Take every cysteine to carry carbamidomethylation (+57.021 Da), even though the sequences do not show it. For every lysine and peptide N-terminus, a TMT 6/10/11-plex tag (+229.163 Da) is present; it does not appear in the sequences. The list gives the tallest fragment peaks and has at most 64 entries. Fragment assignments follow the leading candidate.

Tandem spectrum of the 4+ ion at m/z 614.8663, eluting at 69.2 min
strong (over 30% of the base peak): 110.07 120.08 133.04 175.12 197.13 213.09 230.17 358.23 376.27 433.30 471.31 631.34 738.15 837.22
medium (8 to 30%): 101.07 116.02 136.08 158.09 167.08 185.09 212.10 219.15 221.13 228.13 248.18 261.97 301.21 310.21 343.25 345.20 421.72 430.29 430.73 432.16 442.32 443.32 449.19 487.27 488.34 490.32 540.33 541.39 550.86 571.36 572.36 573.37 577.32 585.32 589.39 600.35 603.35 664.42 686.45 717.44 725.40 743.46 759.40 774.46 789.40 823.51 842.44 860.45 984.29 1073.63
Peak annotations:
376.27: y1
589.39: y3
743.46: y5
550.86: y6++
664.42: y8++
343.25: b1
430.29: b2
577.32: b3
789.40: b5
572.36: y3-NH3
725.40: b5-CH4SO
230.17: whole tag
Leading candidate: ISM[Oxidation]PDLNLNLKGPNVK
Posterior probability: 99%
Modifications: oxidation on M3
Elemental formula: C101[13C]12H193N24[15N]3O30S
Precursor mass error: -3.3 ppm
Explained intensity: 21%
Bonds covered: 9 of 15
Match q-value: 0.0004
From protein: AHNAK nucleoprotein (Ahnak, E9Q616)
Taxon: Mus musculus
Residues whose order the peaks leave open: P4-D5, L6-L8, N9-L10, G12-P13, N14-V15

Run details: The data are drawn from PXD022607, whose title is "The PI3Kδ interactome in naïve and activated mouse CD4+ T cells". Species sampled: Mus musculus. Recorded for this sample: material: CD4+ T cell blasts; extract: streptavidin affinity purification; mixed: p110δ-AviTag vs control pull-down, unstimulated vs TCR-stimulated. Proteins were digested with trypsin. The instrument was Q Exactive Plus, and the fragmentation method was HCD.